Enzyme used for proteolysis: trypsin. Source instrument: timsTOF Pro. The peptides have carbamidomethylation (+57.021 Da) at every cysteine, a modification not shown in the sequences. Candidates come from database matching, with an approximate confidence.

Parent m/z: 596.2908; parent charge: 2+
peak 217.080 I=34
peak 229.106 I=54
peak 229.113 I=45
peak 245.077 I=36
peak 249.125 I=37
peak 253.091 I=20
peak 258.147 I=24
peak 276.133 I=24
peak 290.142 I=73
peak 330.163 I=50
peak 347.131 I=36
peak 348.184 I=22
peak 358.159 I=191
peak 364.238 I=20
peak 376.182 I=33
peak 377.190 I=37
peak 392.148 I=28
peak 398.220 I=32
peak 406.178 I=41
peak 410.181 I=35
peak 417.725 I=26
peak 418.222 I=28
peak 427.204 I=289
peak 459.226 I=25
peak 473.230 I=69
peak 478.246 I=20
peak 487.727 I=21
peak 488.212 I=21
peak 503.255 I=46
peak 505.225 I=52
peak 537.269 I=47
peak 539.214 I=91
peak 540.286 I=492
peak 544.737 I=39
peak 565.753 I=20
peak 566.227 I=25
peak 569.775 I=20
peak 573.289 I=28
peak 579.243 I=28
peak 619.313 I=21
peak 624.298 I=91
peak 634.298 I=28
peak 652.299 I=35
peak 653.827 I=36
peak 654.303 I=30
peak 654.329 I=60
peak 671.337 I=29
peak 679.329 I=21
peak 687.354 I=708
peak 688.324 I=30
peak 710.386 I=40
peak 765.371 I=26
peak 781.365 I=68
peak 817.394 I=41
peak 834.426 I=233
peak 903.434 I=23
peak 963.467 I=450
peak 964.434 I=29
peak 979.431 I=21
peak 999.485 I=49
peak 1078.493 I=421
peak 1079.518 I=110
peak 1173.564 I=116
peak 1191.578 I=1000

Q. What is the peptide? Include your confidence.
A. LDEFFLHDR 0.99

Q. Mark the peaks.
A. 1191.578: prec+; 687.354: y5+; 540.286: y4+; 963.467: y7+; 1078.493: y8+; 427.204: y3+; 834.426: y6+; 358.159: b3+; 624.298: a5+; 539.214: internal-DEFF; 290.142: y2+; 473.230: y7-H2O++; 505.225: b4+; 330.163: a3+; 537.269: internal-EFFL; 817.394: y6-NH3+; 245.077: internal-DE; 652.299: b5+; 410.181: y3-NH3+; 217.080: internal-DE-CO; 398.220: internal-FLH; 634.298: b5-H2O+; 765.371: b6+; 253.091: internal-HD

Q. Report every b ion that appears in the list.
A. b3, b4, b5 and b6.

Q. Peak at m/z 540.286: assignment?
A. m/z 540.286 represents y4+, namely the last 4 residues (LHDR), charge 1+.

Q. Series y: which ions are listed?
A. y2, y3, y4, y5, y6, y7 and y8.